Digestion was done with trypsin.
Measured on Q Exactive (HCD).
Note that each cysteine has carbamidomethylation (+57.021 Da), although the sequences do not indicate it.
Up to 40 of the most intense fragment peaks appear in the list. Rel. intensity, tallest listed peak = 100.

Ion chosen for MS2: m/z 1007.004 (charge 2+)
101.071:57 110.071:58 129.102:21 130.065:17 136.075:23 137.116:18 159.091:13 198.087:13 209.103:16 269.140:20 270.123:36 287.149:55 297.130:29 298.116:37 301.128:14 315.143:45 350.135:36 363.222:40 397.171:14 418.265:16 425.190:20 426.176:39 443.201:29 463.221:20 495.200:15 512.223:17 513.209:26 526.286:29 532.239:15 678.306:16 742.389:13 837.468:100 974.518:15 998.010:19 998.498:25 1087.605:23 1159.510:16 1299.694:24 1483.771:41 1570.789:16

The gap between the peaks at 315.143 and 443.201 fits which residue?
The step is 128.058; glutamine (Q) has residue mass 128.059 and matches it.

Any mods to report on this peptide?
Yes, this peptide has a heavy SILAC label on K17.

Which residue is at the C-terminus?
Lysine, i.e. K.

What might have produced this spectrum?
QWQSPSPDLHPTIYHAK(+8)
Assignment confidence: 99%
Other possibilities: -

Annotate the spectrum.
mz,ion
363.222,y3
526.286,y4
837.468,y7
974.518,y8
1087.605,y9
1299.694,y11
1483.771,y13
742.389,y13^2+
1570.789,y14
315.143,b2
443.201,b3
137.116,y1-H2O
297.130,b2-H2O
298.116,b2-NH3
425.190,b3-H2O
426.176,b3-NH3
512.223,b4-H2O
513.209,b4-NH3
1159.510,b10-NH3
101.071,a1
287.149,a2
998.010,precursor-H2O^2+
998.498,precursor-NH3^2+
209.103,int. HA
301.128,int. YH
397.171,int. PSPD
110.071,imm. H
136.075,imm. Y
159.091,imm. W